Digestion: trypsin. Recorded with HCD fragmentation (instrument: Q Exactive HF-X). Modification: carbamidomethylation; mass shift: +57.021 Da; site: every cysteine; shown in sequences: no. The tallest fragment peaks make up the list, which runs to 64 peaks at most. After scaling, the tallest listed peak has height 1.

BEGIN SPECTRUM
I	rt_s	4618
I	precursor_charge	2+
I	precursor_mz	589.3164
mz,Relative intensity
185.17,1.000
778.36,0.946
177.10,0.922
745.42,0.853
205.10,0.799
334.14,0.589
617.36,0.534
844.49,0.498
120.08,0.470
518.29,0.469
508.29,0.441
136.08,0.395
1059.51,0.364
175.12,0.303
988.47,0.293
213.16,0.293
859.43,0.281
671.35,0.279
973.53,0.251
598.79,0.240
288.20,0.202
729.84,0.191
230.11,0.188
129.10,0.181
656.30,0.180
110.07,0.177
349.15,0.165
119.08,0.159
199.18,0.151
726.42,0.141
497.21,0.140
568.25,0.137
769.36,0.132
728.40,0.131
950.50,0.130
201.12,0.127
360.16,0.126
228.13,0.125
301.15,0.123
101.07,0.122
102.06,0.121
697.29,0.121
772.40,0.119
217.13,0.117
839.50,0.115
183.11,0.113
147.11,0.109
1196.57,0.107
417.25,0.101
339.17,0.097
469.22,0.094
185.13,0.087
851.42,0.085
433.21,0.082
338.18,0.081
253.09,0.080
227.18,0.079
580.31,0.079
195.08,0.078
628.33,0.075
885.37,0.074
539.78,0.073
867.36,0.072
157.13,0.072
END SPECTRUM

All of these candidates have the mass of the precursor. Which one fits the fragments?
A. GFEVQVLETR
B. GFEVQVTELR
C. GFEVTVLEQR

Option B. How many b and y ions match? 9 for A, 11 for B and 7 for C.

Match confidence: very strong, 99%
Labelled peaks:
175.12: y1 +R
288.20: y2 +L
417.25: y3 +E
518.29: y4 +T
617.36: y5 +V
745.42: y6 +Q
844.49: y7 +V
973.53: y8 +E
205.10: b2 +GF
334.14: b3 +E
433.21: b4 +V
728.40: y6-NH3
177.10: a2
580.31: prec-H2O^2+
183.11: internal VT-H2O
201.12: internal VT
228.13: internal VQ
101.07: Imm-Q
102.06: Imm-E
120.08: Imm-F
Likely also present: LVPFDHAESTYGLYR (3+), giving b2 213.16, y2 338.18, y4 508.29, y5 671.35, y6 772.40, y7 859.43, y8 988.47, y9 1059.51, y10 1196.57